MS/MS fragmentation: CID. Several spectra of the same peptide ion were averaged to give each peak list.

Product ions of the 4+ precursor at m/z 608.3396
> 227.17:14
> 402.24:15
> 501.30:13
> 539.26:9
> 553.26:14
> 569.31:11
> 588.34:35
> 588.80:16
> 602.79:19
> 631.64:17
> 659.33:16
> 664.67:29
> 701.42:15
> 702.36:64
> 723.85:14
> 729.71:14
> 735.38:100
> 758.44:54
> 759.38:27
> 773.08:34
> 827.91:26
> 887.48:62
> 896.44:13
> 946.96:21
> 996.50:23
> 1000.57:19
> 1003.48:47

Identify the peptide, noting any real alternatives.
1) LLVLVTHHHQDHIEGLSVVQR, probability 99%

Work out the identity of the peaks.
b2 at 227.17 | y3 at 402.24 | y4 at 501.30 | y10++ at 569.31 | y5 at 588.34 | y16+++ at 631.64 | y17+++ at 664.67 | y6 at 701.42 | y18+++ at 702.36 | y19+++ at 735.38 | y7 at 758.44 | y13++ at 759.38 | y20+++ at 773.08 | y14++ at 827.91 | y8 at 887.48 | y15++ at 896.44 | y16++ at 946.96 | y17++ at 996.50 | y9 at 1000.57

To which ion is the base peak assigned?
The peak at m/z 735.38 is the ion y19+++, which here means the last 19 residues (VLVTHHHQDHIEGLSVVQR), charge 3+.